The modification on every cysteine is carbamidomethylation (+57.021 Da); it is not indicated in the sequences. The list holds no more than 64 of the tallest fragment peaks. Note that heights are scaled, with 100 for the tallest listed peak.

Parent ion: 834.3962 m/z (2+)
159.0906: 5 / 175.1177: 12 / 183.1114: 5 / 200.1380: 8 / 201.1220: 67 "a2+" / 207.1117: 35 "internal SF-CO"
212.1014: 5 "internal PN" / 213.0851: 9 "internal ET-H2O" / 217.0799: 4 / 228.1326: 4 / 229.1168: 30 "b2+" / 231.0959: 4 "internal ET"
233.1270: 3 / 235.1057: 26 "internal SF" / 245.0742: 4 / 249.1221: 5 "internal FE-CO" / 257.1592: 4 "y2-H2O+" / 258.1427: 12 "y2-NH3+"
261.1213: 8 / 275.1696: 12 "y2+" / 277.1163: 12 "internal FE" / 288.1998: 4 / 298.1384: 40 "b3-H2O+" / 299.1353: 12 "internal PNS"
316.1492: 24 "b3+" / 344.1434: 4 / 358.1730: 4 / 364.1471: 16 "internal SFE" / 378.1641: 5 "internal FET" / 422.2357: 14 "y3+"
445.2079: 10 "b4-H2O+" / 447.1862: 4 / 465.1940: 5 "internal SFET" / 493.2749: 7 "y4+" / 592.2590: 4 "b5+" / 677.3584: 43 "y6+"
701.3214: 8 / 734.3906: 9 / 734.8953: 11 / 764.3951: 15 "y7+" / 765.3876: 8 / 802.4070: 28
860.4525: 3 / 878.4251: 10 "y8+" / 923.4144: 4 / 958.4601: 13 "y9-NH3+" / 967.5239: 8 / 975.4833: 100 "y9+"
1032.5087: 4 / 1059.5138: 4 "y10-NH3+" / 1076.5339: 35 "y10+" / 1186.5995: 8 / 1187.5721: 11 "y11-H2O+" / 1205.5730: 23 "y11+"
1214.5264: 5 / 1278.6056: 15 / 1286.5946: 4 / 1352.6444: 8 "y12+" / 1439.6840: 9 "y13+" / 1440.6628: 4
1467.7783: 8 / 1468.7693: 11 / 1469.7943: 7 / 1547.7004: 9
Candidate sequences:
* DISFETPNSPSAFQK: 0.99
Mods: none
Calculated monoisotopic mass: 1666.7839 Da
Precursor error: -3.6 ppm
Explained intensity: 74%
Measured neutral mass: 1666.778 Da
Residues the ladder does not order: D1-I2, P10-S11, Q14-K15

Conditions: Cleaved with trypsin. The instrument used was Q Exactive.